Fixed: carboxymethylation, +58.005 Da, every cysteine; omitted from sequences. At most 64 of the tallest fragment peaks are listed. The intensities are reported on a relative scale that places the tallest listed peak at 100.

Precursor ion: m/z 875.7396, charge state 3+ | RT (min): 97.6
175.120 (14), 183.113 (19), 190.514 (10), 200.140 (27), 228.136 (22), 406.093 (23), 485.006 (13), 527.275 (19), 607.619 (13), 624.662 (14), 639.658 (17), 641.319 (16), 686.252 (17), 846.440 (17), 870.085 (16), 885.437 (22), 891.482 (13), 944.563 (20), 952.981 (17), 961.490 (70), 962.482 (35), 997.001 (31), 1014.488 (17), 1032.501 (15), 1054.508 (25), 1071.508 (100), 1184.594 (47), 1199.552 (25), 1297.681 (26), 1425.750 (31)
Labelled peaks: y1 175.120; y4 527.275; y5 641.319; y7 885.437; y8 1014.488; y9 1071.508; y10 1184.594; y11 1297.681; y12 1425.750; y17^2+ 961.490; y18^2+ 997.001; y21^2+ 1199.552; b2 228.136; y15-H2O^2+ 846.440; y17-NH3^2+ 952.981; b6-H2O 686.252; a2 200.140; internal-CED 406.093
Best hit: QVCEDAPDNAVQLLGELMNQSHR
Assignment confidence: confident, 99%
Alternative assignments: none in contention
Calculated mass: 2624.1959 Da
Precursor mass error: +0.4 ppm
Bond coverage: 12 of 22
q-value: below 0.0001
Protein: N-acetylgalactosamine kinase (Galk2, Q68FH4)
Residues: 347-369
Precursor neutral mass: 2624.197 Da
Order taken from the database: Q1-V2, C3-D5, P7-V11, L17-M18, Q20-H22

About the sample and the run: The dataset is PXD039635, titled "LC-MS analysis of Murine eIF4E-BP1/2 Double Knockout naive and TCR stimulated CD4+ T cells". This sample is of Mus musculus origin. The sample: material: CD4+ T cells. Peptides were produced with trypsin as the protease. Data acquired on Orbitrap Fusion.